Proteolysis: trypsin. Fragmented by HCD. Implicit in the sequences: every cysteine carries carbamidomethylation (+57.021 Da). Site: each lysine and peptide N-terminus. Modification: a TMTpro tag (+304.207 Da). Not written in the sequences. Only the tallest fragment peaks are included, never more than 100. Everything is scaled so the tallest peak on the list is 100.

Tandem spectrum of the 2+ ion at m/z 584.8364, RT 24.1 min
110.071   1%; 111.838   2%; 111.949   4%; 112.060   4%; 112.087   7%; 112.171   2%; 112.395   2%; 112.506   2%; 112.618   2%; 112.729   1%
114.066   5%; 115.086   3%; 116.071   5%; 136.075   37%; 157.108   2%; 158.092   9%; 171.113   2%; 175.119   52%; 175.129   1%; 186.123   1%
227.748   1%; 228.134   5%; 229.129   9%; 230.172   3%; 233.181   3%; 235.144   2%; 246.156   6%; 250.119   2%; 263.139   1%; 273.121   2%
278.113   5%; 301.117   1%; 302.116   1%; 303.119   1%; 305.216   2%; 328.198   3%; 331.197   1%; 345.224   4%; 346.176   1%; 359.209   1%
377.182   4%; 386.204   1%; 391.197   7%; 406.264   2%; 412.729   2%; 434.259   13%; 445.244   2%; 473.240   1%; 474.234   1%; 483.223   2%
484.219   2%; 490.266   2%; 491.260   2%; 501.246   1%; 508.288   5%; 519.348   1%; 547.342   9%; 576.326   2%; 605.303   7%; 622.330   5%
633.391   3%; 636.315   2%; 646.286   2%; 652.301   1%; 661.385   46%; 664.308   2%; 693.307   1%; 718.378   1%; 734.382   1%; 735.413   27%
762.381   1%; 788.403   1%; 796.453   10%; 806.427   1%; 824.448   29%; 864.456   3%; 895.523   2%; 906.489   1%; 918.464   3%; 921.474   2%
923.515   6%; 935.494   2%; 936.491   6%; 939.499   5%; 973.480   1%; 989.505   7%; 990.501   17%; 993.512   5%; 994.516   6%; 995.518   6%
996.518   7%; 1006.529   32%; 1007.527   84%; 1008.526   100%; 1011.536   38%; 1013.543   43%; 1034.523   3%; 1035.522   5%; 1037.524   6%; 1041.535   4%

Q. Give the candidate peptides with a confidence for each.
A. ELNYVAR
How sure: 0.99

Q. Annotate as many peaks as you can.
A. 112.09 = imm. R-NH3 | 136.08 = imm. Y | 157.11 = y1-H2O | 158.09 = y1-NH3 | 175.12 = y1 | 229.13 = y2-NH3 | 246.16 = y2 | 305.22 = tag ion | 328.20 = y3-NH3 | 345.22 = y3 | 377.18 = internal NYV | 391.20 = internal LNY | 406.26 = a1 | 434.26 = b1 | 490.27 = internal LNYV | 491.26 = y4-NH3 | 508.29 = y4 | 519.35 = a2 | 547.34 = b2 | 576.33 = p-NH3^2 | 605.30 = y5-NH3 | 622.33 = y5 | 633.39 = a3 | 661.39 = b3 | 735.41 = y6 | 796.45 = a4 | 824.45 = b4 | 895.52 = a5 | 906.49 = b5-NH3 | 923.52 = b5

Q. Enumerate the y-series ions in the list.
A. y1, y2, y3, y4, y5 and y6.

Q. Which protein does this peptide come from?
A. Bis(5'-nucleosyl)-tetraphosphatase [asymmetrical] (NUDT2, P50583), residues 79 to 85.

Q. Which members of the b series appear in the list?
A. b1, b2, b3, b4 and b5.

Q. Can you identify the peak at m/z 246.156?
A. It is y2 at m/z 246.156: the last 2 residues (AR), charge 1+.